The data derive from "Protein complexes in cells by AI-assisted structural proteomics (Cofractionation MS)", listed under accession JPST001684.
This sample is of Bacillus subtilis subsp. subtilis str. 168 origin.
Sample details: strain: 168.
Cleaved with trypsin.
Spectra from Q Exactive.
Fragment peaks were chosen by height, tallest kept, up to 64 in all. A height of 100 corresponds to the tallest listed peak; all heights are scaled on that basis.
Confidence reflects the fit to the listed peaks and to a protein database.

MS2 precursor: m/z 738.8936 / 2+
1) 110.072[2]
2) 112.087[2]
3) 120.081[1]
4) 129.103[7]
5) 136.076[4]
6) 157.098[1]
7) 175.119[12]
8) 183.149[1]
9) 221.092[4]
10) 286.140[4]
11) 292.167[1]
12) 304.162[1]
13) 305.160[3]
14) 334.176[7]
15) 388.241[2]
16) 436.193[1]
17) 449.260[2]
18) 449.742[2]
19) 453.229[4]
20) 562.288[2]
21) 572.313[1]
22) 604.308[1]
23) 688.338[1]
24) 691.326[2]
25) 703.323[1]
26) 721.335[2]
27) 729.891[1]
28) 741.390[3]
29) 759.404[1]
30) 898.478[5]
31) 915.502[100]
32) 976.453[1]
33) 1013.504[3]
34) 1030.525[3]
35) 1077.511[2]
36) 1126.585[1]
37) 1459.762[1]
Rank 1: YGIIDPLTSEGRR
Estimated probability: 0.99
Mods: none; Precursor mass error: -0.4 ppm; Organism: Bacillus subtilis
Ion assignments: imm R-NH3 = 112.087 | imm Y = 136.076 | y1 = 175.119 | b2 = 221.092 | b3 = 334.176 | y3 = 388.241 | y8-NH3^2+ = 449.742 | b5 = 562.288 | y10^2+ = 572.313 | y6-NH3 = 688.338 | precursor-H2O^2+ = 729.891 | y8-NH3 = 898.478 | y8 = 915.502 | y9-NH3 = 1013.504 | y9 = 1030.525 | y10-NH3 = 1126.585